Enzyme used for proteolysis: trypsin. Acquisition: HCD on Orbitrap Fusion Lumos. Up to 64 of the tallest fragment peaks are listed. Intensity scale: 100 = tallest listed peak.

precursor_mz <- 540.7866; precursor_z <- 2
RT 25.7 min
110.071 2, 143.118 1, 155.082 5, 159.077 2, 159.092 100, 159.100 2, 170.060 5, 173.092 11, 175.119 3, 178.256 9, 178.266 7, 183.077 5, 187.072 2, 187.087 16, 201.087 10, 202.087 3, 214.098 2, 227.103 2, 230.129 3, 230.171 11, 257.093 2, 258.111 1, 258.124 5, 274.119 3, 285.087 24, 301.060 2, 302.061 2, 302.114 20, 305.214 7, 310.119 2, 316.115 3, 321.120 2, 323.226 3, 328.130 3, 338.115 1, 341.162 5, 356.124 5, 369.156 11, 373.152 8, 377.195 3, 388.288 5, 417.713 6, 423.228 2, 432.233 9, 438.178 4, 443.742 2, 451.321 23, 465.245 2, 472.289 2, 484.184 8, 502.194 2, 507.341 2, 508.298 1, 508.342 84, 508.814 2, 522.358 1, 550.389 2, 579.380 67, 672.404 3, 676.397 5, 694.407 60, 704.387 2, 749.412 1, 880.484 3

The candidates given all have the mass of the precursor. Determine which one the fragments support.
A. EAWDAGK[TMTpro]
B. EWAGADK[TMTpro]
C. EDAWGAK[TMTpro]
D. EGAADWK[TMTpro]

A, i.e. EAWDAGK[TMTpro]. The number of matched b and y ions is 7 for A, 2 for B, 5 for C and 3 for D.

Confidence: 0.98
Explained peaks: imm W at 159.09, y2+ at 508.34, y3+ at 579.38, y4+ at 694.41, y1+ at 451.32, int(WD) at 302.11, b3-H2O+ at 369.16, a2+ at 173.09, b2+ at 201.09, y5-NH3++ at 432.23, b4-H2O+ at 484.18, int(AWD) at 373.15, tag ion at 305.21, int(AW) at 258.12, b2-H2O+ at 183.08, y4-H2O+ at 676.40, int(AW-CO) at 230.13, int(WD-CO) at 274.12, y5+ at 880.48, int(DA) at 187.07, b4+ at 502.19, int(DA-CO) at 159.08